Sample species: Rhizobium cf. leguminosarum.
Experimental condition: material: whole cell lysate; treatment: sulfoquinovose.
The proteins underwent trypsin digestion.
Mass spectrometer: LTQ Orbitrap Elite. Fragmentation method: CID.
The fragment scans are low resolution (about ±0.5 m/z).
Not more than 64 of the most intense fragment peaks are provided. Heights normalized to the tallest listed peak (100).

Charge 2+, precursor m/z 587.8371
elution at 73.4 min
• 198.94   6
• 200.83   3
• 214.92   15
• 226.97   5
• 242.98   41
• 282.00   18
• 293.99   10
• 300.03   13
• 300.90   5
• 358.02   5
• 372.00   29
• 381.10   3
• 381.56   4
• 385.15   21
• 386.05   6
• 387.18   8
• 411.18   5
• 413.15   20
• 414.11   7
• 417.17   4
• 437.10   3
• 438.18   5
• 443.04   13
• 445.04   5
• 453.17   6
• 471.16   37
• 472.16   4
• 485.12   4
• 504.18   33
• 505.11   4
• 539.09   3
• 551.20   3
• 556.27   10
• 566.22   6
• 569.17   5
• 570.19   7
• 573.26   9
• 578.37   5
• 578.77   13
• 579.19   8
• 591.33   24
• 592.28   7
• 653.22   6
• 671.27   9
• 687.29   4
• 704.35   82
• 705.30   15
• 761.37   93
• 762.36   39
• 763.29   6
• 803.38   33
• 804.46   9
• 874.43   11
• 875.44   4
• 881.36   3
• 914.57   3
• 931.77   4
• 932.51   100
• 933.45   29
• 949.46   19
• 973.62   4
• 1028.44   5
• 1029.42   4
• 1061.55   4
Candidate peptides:
- IEEVLSPIFK (secure, 99%)
Formula: C56H91N11O16 | Calculated monoisotopic mass: 1173.6645 Da | Mass error: -4.1 ppm | Explained intensity: 59% | Stretches of unproven order: P7-I8
Matched peaks:
- 214.92: a2
- 242.98: b2
- 293.99: y2
- 372.00: b3
- 453.17: b4-H2O
- 471.16: b4
- 472.16: b4 iso1
- 504.18: y4
- 505.11: y4 iso1
- 556.27: a5
- 566.22: b5-H2O
- 573.26: y5-H2O
- 578.77: precursor-H2O++
- 591.33: y5
- 592.28: y5 iso1
- 653.22: b6-H2O
- 671.27: b6
- 687.29: y6-NH3
- 704.35: y6
- 705.30: y6 iso1
- 803.38: y7
- 804.46: y7 iso1
- 881.36: b8
- 932.51: y8
- 933.45: y8 iso1
- 1028.44: b9
- 1029.42: b9 iso1
- 1061.55: y9